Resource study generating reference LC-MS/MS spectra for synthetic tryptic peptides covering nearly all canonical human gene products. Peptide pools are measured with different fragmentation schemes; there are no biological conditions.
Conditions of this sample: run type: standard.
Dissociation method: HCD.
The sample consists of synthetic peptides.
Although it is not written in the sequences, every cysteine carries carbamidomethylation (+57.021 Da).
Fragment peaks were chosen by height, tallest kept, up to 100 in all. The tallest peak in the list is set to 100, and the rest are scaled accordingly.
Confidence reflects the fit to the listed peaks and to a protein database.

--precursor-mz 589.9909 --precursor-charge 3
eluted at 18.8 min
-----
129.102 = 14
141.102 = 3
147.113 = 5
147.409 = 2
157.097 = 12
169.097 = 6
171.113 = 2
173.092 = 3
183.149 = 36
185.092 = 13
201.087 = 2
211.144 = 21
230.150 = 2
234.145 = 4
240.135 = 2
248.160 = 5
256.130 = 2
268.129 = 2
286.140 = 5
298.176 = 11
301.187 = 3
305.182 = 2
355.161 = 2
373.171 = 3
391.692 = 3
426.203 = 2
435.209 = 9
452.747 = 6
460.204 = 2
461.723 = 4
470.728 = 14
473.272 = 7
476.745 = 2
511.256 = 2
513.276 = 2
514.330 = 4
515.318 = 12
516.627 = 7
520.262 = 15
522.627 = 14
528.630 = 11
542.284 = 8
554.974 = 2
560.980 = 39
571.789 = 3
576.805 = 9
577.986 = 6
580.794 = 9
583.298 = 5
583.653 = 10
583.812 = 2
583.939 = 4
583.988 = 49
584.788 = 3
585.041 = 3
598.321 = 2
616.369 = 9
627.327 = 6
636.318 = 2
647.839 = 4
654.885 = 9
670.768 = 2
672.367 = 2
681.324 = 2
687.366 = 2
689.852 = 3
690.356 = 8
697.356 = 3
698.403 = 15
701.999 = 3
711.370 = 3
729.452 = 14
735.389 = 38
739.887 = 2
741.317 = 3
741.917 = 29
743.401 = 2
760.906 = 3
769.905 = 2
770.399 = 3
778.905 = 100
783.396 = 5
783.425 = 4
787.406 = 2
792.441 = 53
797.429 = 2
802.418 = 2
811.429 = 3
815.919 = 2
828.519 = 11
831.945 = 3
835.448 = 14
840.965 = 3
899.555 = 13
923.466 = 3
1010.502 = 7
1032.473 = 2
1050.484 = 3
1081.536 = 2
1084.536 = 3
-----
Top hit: SPTSSGSHKAVLTPAVTK
Confidence: 99%
Chemical formula: C76H130N22O26
Matched intensity: 50%
Measured neutral mass: 1766.951 Da
Fragment ions: [(147.113, "y1"), (248.160, "y2"), (515.318, "y5"), (616.369, "y6"), (729.452, "y7"), (828.519, "y8"), (899.555, "y9"), (514.330, "y10 2+"), (654.885, "y13 2+"), (698.403, "y14 2+"), (741.917, "y15 2+"), (792.441, "y16 2+"), (528.630, "y16 3+"), (840.965, "y17 2+"), (560.980, "y17 3+"), (185.092, "b2"), (286.140, "b3"), (373.171, "b4"), (460.204, "b5"), (741.317, "b8"), (435.209, "b9 2+"), (470.728, "b10 2+"), (520.262, "b11 2+"), (576.805, "b12 2+"), (627.327, "b13 2+"), (711.370, "b15 2+"), (760.906, "b16 2+"), (811.429, "b17 2+"), (129.102, "y1-H2O"), (230.150, "y2-H2O"), (268.129, "b3-H2O"), (355.161, "b4-H2O"), (426.203, "b9-H2O 2+"), (461.723, "b10-H2O 2+"), (511.256, "b11-H2O 2+"), (802.418, "b17-H2O 2+"), (157.097, "a2"), (583.988, "precursor-H2O 3+"), (141.102, "internal-PA-CO"), (169.097, "internal-PA"), (171.113, "internal-AV")]
Probably mixed in: PISPTTREAAAAQPAASK (3+, m/z 589.65): b2 211.144, y2 234.145, b3 298.176, y3 305.182, y5 473.272, y7 672.367, y8 743.401